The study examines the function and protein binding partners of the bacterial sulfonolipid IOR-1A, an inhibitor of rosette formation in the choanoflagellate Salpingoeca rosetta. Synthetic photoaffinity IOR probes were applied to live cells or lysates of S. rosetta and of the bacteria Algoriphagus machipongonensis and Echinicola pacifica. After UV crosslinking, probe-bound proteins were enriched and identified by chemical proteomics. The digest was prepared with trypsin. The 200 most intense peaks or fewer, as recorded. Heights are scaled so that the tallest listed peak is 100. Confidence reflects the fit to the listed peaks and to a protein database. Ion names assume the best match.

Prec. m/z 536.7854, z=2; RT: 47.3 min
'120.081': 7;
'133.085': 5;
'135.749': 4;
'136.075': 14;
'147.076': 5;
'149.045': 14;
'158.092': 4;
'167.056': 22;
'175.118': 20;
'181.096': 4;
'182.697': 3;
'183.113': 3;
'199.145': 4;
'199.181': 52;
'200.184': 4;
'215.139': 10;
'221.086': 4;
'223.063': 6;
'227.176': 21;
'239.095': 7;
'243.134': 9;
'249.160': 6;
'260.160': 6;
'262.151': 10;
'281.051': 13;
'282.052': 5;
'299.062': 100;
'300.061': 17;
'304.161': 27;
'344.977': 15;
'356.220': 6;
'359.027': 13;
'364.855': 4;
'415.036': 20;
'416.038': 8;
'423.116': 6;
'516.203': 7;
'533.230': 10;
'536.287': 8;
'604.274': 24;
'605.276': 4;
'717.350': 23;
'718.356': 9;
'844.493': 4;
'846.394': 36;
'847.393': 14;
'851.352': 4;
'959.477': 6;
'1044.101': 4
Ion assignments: y1 +R 175.118, y2 +E 304.161, y4 +ND 533.230, y6 +LA 717.350, y7 +E 846.394, y8 +L 959.477, b2 +LL 227.176, b3 +E 356.220, y1-NH3 158.092, y4-NH3 516.203, a2 199.181, internal LE-CO 215.139, internal LE 243.134, a2 isotope 200.184, y6 isotope 718.356, y7 isotope 847.393
Peptide call: LLELANDER, 99%
Modified residues: none; Molecular formula: C45H77N13O17; Bond coverage: 6 of 8; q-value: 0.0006; From protein: VWFA domain-containing protein (PTSG_03387, F2U521); Protein positions: 484-492; Protein's organism: Salpingoeca rosetta; Neutral mass: 1071.556 Da; Order not fixed by the main ion series: L4-A5, N6-D7